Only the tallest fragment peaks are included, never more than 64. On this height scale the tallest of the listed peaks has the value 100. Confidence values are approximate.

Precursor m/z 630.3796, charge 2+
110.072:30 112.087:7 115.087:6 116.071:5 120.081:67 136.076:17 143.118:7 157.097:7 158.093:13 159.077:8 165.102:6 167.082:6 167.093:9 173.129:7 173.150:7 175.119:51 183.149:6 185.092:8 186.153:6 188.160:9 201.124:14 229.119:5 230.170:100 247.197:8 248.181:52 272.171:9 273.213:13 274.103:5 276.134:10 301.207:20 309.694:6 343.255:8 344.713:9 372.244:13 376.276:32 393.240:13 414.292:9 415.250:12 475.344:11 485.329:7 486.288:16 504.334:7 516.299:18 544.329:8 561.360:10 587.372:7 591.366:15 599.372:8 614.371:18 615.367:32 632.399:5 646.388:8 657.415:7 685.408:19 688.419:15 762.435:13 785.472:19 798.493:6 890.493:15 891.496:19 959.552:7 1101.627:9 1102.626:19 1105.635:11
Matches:
1. (tmt)-AALEALSSLR - 0.99
Modifications: a TMT 6/10/11-plex tag on the N-terminus
Molecular formula: C52[13C]4H99N14[15N]O17
Theoretical neutral mass: 1258.7448 Da
Precursor mass error: -0.1 ppm
Cleavages seen: 7 of 9
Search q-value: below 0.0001
From protein: Small ribosomal subunit protein uS5 (rpsE, Q31L23)
Protein positions: 154-163
Protein's organism: Synechococcus elongatus
Order taken from the database: S7-L9
Assigned peaks: R-NH3 immonium (112.087) | y1-NH3 (158.093) | y1 (175.119) | intact tag (230.170) | a1 (273.213) | b1 (301.207) | b2 (372.244) | b3 (485.329) | b4 (614.371) | y6 (646.388) | a5 (657.415) | b5 (685.408) | b6 (798.493) | y9 (959.552)
Probably co-isolated: (tmt)-GQTVFQLVPPSQK(tmt) [z=3] - y1 (376.276) | b2 (415.250) | y2 (504.334) | b3 (516.299) | y3 (591.366) | b4 (615.367) | y4 (688.419) | b5 (762.435) | y5 (785.472) | b6 (890.493)

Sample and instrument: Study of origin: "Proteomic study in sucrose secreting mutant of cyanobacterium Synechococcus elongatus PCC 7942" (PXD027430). The material is from Synechococcus elongatus PCC 7942 = FACHB-805. Protein cleavage by trypsin. Measured on Q Exactive HF.